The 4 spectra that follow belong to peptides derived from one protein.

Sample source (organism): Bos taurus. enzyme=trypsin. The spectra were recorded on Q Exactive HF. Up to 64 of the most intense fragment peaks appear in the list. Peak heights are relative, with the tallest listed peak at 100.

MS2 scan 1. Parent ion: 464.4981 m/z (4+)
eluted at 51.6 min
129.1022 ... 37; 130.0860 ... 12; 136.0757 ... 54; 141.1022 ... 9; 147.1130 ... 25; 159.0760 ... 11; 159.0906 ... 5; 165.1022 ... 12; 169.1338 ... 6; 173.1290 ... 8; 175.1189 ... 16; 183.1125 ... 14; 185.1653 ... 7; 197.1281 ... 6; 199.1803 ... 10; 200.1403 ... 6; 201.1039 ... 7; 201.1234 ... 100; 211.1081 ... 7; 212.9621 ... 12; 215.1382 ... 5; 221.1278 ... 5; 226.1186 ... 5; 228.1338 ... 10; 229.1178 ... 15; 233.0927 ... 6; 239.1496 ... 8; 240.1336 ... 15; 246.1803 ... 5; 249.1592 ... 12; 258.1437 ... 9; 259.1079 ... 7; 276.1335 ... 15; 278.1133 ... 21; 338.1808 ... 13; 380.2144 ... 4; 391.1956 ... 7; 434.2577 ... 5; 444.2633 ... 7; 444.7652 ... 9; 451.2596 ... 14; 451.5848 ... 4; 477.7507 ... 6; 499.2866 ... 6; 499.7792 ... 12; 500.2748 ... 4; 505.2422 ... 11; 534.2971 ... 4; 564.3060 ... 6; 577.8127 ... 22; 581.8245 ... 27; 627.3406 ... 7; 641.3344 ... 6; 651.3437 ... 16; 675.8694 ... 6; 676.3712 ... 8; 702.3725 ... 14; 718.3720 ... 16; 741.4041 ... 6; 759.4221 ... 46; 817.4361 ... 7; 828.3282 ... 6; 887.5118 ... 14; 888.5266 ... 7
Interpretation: YNINPVSLHVGKQEEK, 0.99
What each peak is:
129.1022 ... 37 y1-H2O; 130.0860 ... 12 y1-NH3; 136.0757 ... 54 immonium Y; 141.1022 ... 9 ?; 147.1130 ... 25 y1; 159.0760 ... 11 ?; 159.0906 ... 5 ?; 165.1022 ... 12 ?; 169.1338 ... 6 ?; 173.1290 ... 8 ?; 175.1189 ... 16 ?; 183.1125 ... 14 ?; 185.1653 ... 7 ?; 197.1281 ... 6 ?; 199.1803 ... 10 ?; 200.1403 ... 6 ?; 201.1039 ... 7 ?; 201.1234 ... 100 ?; 211.1081 ... 7 ?; 212.9621 ... 12 ?; 215.1382 ... 5 ?; 221.1278 ... 5 ?; 226.1186 ... 5 ?; 228.1338 ... 10 ?; 229.1178 ... 15 ?; 233.0927 ... 6 ?; 239.1496 ... 8 ?; 240.1336 ... 15 y6+++; 246.1803 ... 5 ?; 249.1592 ... 12 ?; 258.1437 ... 9 y2-H2O; 259.1079 ... 7 ?; 276.1335 ... 15 ?; 278.1133 ... 21 b2; 338.1808 ... 13 internal SLH; 380.2144 ... 4 ?; 391.1956 ... 7 b3; 434.2577 ... 5 ?; 444.2633 ... 7 ?; 444.7652 ... 9 ?; 451.2596 ... 14 ?; 451.5848 ... 4 ?; 477.7507 ... 6 y8++; 499.2866 ... 6 ?; 499.7792 ... 12 ?; 500.2748 ... 4 ?; 505.2422 ... 11 b4; 534.2971 ... 4 y9++; 564.3060 ... 6 ?; 577.8127 ... 22 y10++; 581.8245 ... 27 ?; 627.3406 ... 7 y11++; 641.3344 ... 6 ?; 651.3437 ... 16 ?; 675.8694 ... 6 y12++; 676.3712 ... 8 y12++ M+1; 702.3725 ... 14 ?; 718.3720 ... 16 y6; 741.4041 ... 6 ?; 759.4221 ... 46 ?; 817.4361 ... 7 y7; 828.3282 ... 6 ?; 887.5118 ... 14 ?; 888.5266 ... 7 ?

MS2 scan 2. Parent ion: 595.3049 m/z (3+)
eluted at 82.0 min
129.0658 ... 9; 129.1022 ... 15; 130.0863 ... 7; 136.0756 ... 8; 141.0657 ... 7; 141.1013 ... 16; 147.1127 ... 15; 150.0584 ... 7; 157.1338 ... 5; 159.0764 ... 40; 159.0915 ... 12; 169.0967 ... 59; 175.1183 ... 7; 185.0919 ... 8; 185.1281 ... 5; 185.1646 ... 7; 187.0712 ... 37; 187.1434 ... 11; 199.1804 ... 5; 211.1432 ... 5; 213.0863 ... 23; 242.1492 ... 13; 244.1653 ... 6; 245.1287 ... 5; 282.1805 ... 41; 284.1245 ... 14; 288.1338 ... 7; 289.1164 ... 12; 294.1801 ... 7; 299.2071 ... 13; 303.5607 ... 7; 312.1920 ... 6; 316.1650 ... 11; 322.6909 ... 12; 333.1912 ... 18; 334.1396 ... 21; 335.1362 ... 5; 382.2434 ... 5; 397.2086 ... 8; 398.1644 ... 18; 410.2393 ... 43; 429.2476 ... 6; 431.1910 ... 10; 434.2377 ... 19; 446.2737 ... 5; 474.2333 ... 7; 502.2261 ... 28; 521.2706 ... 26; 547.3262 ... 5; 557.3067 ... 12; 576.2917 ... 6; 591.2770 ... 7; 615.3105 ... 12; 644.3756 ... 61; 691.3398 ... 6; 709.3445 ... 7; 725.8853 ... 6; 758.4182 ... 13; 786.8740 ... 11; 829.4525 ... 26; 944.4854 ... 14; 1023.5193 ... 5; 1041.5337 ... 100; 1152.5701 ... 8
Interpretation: DAFPALQPDANPLTWK, 0.99
What each peak is:
129.0658 ... 9 ?; 129.1022 ... 15 y1-H2O; 130.0863 ... 7 y1-NH3; 136.0756 ... 8 ?; 141.0657 ... 7 ?; 141.1013 ... 16 internal PA-CO; 147.1127 ... 15 y1; 150.0584 ... 7 ?; 157.1338 ... 5 internal AL-CO; 159.0764 ... 40 a2; 159.0915 ... 12 immonium W; 169.0967 ... 59 internal PA; 175.1183 ... 7 ?; 185.0919 ... 8 internal PD-CO; 185.1281 ... 5 internal AL; 185.1646 ... 7 ?; 187.0712 ... 37 b2; 187.1434 ... 11 ?; 199.1804 ... 5 ?; 211.1432 ... 5 internal PL; 213.0863 ... 23 internal PD; 242.1492 ... 13 internal LQ; 244.1653 ... 6 ?; 245.1287 ... 5 internal FP; 282.1805 ... 41 internal PAL; 284.1245 ... 14 internal PDA; 288.1338 ... 7 internal TW; 289.1164 ... 12 ?; 294.1801 ... 7 internal PLT-H2O; 299.2071 ... 13 ?; 303.5607 ... 7 ?; 312.1920 ... 6 internal PLT; 316.1650 ... 11 y2-NH3; 322.6909 ... 12 y5++; 333.1912 ... 18 y2; 334.1396 ... 21 b3; 335.1362 ... 5 ?; 382.2434 ... 5 ?; 397.2086 ... 8 ?; 398.1644 ... 18 internal PDAN; 410.2393 ... 43 internal PALQ; 429.2476 ... 6 internal FPAL; 431.1910 ... 10 b4; 434.2377 ... 19 y3; 446.2737 ... 5 ?; 474.2333 ... 7 a5; 502.2261 ... 28 b5; 521.2706 ... 26 y9++; 547.3262 ... 5 y4; 557.3067 ... 12 ?; 576.2917 ... 6 y10-H2O++; 591.2770 ... 7 ?; 615.3105 ... 12 b6; 644.3756 ... 61 y5; 691.3398 ... 6 ?; 709.3445 ... 7 ?; 725.8853 ... 6 y13++; 758.4182 ... 13 y6; 786.8740 ... 11 ?; 829.4525 ... 26 y7; 944.4854 ... 14 y8; 1023.5193 ... 5 y9-H2O; 1041.5337 ... 100 y9; 1152.5701 ... 8 y10-NH3

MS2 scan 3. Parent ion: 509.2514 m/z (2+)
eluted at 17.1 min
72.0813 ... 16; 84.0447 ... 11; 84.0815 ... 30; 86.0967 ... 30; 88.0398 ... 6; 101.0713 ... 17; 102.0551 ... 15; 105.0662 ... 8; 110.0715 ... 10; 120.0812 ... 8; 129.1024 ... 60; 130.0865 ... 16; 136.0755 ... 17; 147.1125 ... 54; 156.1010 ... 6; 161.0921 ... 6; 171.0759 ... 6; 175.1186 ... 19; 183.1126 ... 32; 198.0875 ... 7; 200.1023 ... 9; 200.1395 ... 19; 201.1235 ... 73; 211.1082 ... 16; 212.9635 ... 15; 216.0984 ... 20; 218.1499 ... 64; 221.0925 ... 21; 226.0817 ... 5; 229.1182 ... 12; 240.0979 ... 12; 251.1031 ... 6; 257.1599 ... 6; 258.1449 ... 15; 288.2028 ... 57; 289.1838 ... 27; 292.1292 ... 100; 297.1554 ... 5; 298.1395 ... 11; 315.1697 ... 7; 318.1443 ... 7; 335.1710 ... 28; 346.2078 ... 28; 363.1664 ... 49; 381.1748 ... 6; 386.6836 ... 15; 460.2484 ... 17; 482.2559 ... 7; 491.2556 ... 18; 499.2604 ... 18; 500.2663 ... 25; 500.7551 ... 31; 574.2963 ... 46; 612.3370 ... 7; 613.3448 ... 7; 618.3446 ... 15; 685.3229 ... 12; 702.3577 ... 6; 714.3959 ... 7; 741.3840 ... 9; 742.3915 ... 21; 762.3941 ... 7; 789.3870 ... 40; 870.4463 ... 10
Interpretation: EVSQNGDLR, 0.99
What each peak is:
72.0813 ... 16 immonium V; 84.0447 ... 11 immonium E-H2O; 84.0815 ... 30 ?; 86.0967 ... 30 immonium L/I; 88.0398 ... 6 immonium D; 101.0713 ... 17 immonium Q; 102.0551 ... 15 a1; 105.0662 ... 8 ?; 110.0715 ... 10 ?; 120.0812 ... 8 ?; 129.1024 ... 60 ?; 130.0865 ... 16 ?; 136.0755 ... 17 ?; 147.1125 ... 54 ?; 156.1010 ... 6 ?; 161.0921 ... 6 ?; 171.0759 ... 6 ?; 175.1186 ... 19 y1; 183.1126 ... 32 ?; 198.0875 ... 7 ?; 200.1023 ... 9 ?; 200.1395 ... 19 ?; 201.1235 ... 73 a2; 211.1082 ... 16 b2-H2O; 212.9635 ... 15 ?; 216.0984 ... 20 ?; 218.1499 ... 64 ?; 221.0925 ... 21 ?; 226.0817 ... 5 ?; 229.1182 ... 12 b2; 240.0979 ... 12 ?; 251.1031 ... 6 ?; 257.1599 ... 6 ?; 258.1449 ... 15 ?; 288.2028 ... 57 y2; 289.1838 ... 27 ?; 292.1292 ... 100 ?; 297.1554 ... 5 ?; 298.1395 ... 11 b3-H2O; 315.1697 ... 7 ?; 318.1443 ... 7 ?; 335.1710 ... 28 ?; 346.2078 ... 28 ?; 363.1664 ... 49 ?; 381.1748 ... 6 ?; 386.6836 ... 15 y7-NH3++; 460.2484 ... 17 y4; 482.2559 ... 7 ?; 491.2556 ... 18 ?; 499.2604 ... 18 ?; 500.2663 ... 25 ?; 500.7551 ... 31 ?; 574.2963 ... 46 y5; 612.3370 ... 7 ?; 613.3448 ... 7 ?; 618.3446 ... 15 ?; 685.3229 ... 12 y6-NH3; 702.3577 ... 6 y6; 714.3959 ... 7 ?; 741.3840 ... 9 ?; 742.3915 ... 21 ?; 762.3941 ... 7 ?; 789.3870 ... 40 y7; 870.4463 ... 10 y8-H2O

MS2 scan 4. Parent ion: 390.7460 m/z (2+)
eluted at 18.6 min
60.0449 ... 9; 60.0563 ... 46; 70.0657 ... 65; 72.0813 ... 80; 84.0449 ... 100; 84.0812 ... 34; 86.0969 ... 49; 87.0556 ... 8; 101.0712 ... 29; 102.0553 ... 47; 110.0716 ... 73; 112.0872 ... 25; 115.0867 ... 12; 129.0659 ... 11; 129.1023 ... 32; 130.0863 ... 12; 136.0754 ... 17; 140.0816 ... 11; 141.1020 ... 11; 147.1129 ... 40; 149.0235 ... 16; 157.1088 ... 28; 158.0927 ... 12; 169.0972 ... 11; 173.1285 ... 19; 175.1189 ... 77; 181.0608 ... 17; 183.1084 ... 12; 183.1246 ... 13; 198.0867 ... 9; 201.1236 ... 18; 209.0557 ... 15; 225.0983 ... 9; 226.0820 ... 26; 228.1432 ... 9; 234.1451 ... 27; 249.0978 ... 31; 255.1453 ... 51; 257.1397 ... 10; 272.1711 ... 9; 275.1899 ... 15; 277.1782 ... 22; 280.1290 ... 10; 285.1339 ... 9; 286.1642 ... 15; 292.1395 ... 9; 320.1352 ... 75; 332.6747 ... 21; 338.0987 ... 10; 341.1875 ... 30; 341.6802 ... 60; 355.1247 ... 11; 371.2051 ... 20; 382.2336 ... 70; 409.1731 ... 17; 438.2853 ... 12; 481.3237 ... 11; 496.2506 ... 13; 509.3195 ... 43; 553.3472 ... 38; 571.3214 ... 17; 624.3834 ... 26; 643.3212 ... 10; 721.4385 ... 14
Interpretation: RAPLAPR, 0.99
What each peak is:
60.0449 ... 9 ?; 60.0563 ... 46 ?; 70.0657 ... 65 immonium P; 72.0813 ... 80 ?; 84.0449 ... 100 ?; 84.0812 ... 34 ?; 86.0969 ... 49 immonium L/I; 87.0556 ... 8 ?; 101.0712 ... 29 ?; 102.0553 ... 47 ?; 110.0716 ... 73 ?; 112.0872 ... 25 immonium R-NH3; 115.0867 ... 12 ?; 129.0659 ... 11 ?; 129.1023 ... 32 ?; 130.0863 ... 12 ?; 136.0754 ... 17 ?; 140.0816 ... 11 ?; 141.1020 ... 11 ?; 147.1129 ... 40 ?; 149.0235 ... 16 ?; 157.1088 ... 28 y1-H2O; 158.0927 ... 12 y1-NH3; 169.0972 ... 11 ?; 173.1285 ... 19 ?; 175.1189 ... 77 y1; 181.0608 ... 17 ?; 183.1084 ... 12 ?; 183.1246 ... 13 ?; 198.0867 ... 9 ?; 201.1236 ... 18 ?; 209.0557 ... 15 ?; 225.0983 ... 9 ?; 226.0820 ... 26 ?; 228.1432 ... 9 b2; 234.1451 ... 27 ?; 249.0978 ... 31 ?; 255.1453 ... 51 y2-NH3; 257.1397 ... 10 ?; 272.1711 ... 9 y2; 275.1899 ... 15 ?; 277.1782 ... 22 y5++; 280.1290 ... 10 ?; 285.1339 ... 9 ?; 286.1642 ... 15 ?; 292.1395 ... 9 ?; 320.1352 ... 75 ?; 332.6747 ... 21 ?; 338.0987 ... 10 ?; 341.1875 ... 30 ?; 341.6802 ... 60 ?; 355.1247 ... 11 ?; 371.2051 ... 20 ?; 382.2336 ... 70 precursor-NH3++; 409.1731 ... 17 ?; 438.2853 ... 12 b4; 481.3237 ... 11 a5; 496.2506 ... 13 ?; 509.3195 ... 43 b5; 553.3472 ... 38 y5; 571.3214 ... 17 ?; 624.3834 ... 26 y6; 643.3212 ... 10 ?; 721.4385 ... 14 ?

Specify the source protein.
Alpha-aminoadipic semialdehyde synthase, mitochondrial (AASS, A8E657).

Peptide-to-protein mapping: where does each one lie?
RAPLAPR (39-45), EVSQNGDLR (250-258), YNINPVSLHVGKQEEK (524-539), DAFPALQPDANPLTWK (746-761).

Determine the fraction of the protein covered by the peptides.
In residues: 48 of 926, or 5%.